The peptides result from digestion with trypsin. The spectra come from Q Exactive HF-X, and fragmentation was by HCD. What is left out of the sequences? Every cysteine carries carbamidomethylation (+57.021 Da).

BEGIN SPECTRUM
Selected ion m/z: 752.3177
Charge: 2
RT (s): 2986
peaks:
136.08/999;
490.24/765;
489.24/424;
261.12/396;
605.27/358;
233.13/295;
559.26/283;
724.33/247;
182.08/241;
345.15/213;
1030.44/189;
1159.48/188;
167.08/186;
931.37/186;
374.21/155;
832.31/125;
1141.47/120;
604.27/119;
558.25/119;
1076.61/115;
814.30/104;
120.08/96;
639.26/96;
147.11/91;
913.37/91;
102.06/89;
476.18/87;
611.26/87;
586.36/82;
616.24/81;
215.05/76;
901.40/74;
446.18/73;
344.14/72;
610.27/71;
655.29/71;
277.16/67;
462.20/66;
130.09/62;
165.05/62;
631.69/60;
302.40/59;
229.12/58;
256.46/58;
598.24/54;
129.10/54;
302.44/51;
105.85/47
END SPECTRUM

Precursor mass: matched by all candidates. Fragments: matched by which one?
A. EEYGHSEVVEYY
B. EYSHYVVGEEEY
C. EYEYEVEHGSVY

(A)

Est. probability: 0.99
Peak identities:
102.06,a1
136.08,imm. Y
182.08,y1
345.15,y2
598.24,b5-H2O
616.24,b5
814.30,b7-H2O
832.31,b7
913.37,b8-H2O
931.37,b8
1030.44,b9
1141.47,b10-H2O
1159.48,b10